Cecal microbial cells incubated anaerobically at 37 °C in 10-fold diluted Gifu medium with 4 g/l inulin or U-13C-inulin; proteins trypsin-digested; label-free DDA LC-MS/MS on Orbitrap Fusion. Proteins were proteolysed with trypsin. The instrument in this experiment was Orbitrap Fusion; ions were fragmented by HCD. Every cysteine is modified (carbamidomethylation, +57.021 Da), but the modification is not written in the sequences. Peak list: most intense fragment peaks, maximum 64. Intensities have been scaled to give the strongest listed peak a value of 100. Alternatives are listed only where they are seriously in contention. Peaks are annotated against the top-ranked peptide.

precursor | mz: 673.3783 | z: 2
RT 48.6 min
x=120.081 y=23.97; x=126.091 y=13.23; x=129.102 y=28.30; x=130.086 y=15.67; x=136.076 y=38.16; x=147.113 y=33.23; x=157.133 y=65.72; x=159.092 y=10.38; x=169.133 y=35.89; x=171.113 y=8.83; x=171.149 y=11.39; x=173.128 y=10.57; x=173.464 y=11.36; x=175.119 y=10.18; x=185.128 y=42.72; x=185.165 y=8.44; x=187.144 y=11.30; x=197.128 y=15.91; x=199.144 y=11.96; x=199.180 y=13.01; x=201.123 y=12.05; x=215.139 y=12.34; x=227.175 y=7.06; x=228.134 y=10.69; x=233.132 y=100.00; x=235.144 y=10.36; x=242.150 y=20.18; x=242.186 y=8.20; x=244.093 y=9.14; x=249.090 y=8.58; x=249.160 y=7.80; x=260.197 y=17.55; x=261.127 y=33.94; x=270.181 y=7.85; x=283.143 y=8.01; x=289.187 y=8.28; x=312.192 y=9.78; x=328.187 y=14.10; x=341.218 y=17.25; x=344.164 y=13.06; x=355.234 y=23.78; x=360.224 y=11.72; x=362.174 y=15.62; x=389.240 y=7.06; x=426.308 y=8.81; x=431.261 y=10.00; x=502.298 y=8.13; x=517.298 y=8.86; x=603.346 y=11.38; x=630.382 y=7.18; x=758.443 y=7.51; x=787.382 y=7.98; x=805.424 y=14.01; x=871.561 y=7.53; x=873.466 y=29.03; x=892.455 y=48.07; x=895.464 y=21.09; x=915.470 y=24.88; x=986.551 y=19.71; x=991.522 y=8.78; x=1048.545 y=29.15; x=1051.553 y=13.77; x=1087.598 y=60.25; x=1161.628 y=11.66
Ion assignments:
  129.102 y1-H2O
  130.086 y1-NH3
  147.113 y1
  157.133 a2
  185.128 b2
  201.123 y2-NH3
  270.181 internal-LGV
  289.187 y3
  355.234 b4
  360.224 y4
  431.261 y5
  502.298 y6
  603.346 y7
  805.424 y9
  892.455 y10
  991.522 y11
  1048.545 y12
  1161.628 y13
Top hit: AILGVSMATAAAAAK
Match confidence: high
Modifications: none
Elemental formula: C58H104N16O18S
Theoretical neutral mass: 1344.7435 Da
Observed mass: 1344.742 Da